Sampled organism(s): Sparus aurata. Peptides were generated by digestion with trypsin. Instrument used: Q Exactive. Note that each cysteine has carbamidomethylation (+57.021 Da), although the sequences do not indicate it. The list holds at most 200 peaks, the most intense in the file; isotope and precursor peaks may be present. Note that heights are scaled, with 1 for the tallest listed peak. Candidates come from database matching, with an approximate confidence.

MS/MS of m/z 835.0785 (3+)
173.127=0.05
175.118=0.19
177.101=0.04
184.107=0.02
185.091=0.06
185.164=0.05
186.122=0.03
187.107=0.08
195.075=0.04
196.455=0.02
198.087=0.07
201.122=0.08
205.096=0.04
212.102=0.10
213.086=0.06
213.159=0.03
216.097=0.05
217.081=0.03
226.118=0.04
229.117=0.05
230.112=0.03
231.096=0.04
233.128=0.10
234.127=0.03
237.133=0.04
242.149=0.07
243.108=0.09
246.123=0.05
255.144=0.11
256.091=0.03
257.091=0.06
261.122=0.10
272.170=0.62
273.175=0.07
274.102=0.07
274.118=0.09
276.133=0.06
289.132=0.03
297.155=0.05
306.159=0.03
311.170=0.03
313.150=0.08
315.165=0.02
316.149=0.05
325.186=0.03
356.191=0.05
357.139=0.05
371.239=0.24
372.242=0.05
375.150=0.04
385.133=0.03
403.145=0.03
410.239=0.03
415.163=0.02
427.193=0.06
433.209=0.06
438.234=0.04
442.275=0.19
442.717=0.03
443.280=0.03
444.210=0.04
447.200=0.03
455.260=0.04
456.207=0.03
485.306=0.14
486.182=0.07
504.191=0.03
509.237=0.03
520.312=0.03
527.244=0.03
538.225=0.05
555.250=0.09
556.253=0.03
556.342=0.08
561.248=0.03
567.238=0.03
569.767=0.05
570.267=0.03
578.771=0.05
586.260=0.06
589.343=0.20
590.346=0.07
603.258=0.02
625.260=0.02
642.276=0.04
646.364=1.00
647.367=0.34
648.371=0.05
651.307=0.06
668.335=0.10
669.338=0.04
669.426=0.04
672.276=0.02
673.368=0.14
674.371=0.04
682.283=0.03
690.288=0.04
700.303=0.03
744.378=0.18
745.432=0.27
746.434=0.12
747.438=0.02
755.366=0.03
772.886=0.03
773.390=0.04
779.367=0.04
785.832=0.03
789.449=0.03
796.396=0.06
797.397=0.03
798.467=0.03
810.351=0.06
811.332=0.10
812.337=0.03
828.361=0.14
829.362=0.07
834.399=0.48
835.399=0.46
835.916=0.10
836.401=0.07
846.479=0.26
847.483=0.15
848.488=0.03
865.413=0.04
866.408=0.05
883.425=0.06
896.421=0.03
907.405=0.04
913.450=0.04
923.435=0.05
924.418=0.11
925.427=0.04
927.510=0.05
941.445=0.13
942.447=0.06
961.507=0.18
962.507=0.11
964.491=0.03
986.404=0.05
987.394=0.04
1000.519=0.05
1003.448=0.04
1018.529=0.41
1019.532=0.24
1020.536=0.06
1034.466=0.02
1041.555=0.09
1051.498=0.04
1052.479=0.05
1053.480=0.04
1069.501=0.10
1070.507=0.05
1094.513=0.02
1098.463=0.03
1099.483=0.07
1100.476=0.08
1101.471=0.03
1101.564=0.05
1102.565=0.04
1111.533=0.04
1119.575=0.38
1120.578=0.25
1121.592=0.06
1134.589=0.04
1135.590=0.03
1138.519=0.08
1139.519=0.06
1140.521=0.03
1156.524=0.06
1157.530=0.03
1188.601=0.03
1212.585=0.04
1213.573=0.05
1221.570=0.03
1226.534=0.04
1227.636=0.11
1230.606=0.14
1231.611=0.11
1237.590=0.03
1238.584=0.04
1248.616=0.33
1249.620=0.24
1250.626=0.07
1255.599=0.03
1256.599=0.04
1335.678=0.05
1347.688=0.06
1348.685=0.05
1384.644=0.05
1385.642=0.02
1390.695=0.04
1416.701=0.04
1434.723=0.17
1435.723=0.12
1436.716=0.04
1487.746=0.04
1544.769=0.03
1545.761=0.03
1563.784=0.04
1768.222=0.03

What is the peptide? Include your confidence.
WSPNTNQIQSVETGDTVGFAVPR
Confidence: 99%
Alternatives: none

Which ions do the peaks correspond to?
175.118 y1
272.170 y2
371.239 y3
186.122 y3^2
442.275 y4
589.343 y5
646.364 y6
745.432 y7
846.479 y8
961.507 y9
1018.529 y10
1119.575 y11
1248.616 y12
1347.688 y13
1434.723 y14
274.118 b2
586.260 b5
700.303 b6
828.361 b7
941.445 b8
1069.501 b9
1156.524 b10
1255.599 b11
1384.644 b12
255.144 y2-17
1000.519 y10-18
1101.564 y11-18
1230.606 y12-18
1416.701 y14-18
1544.769 y15-18
1545.761 y15-17
772.886 y15-18^2
810.351 b7-18
811.332 b7-17
923.435 b8-18
924.418 b8-17
1051.498 b9-18
1052.479 b9-17
1138.519 b10-18
1237.590 b11-18
1238.584 b11-17
246.123 a2
913.450 a8
173.127 internal TV-28
177.101 internal GF-28
184.107 internal PN-28
185.091 internal SP
187.107 internal SV
198.087 internal NT-18
201.122 internal TV
205.096 internal GF
212.102 internal PN
213.086 internal ET-18
216.097 internal NT
217.081 internal DT
229.117 internal VE
231.096 internal ET
242.149 internal QI
243.108 internal NQ
256.091 internal TGD-18
274.102 internal TGD
276.133 internal GFA
297.155 internal QSV-18
313.150 internal PNT
315.165 internal QSV
316.149 internal SVE
356.191 internal NQI
375.150 internal TGDT
403.145 internal ETGD
427.193 internal PNTN
444.210 internal QSVE
555.250 internal PNTNQ
668.335 internal PNTNQI
273.175 y2 iso1
372.242 y3 iso1
443.280 y4 iso1
556.253 internal PNTNQ iso1
590.346 y5 iso1
647.367 y6 iso1
648.371 y6 iso2
669.338 internal PNTNQI iso1
746.434 y7 iso1
747.438 y7 iso2
773.390 y15-18^2 iso1
812.337 b7-17 iso1
829.362 b7 iso1
847.483 y8 iso1
848.488 y8 iso2
925.427 b8-17 iso1
942.447 b8 iso1
962.507 y9 iso1
1019.532 y10 iso1
1020.536 y10 iso2
1053.480 b9-17 iso1
1070.507 b9 iso1
1102.565 y11-18 iso1
1120.578 y11 iso1
1139.519 b10-18 iso1
1140.521 b10-18 iso2
1157.530 b10 iso1
1231.611 y12-18 iso1
1249.620 y12 iso1
1250.626 y12 iso2
1256.599 b11 iso1
1348.685 y13 iso1
1385.642 b12 iso1
1435.723 y14 iso1
1436.716 y14 iso2

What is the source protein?
Regucalcin (RGN, A0A671YSJ5), residues 44 to 66.

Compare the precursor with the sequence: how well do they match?
Theory gives m/z 835.0786; the error is then -0.1 ppm.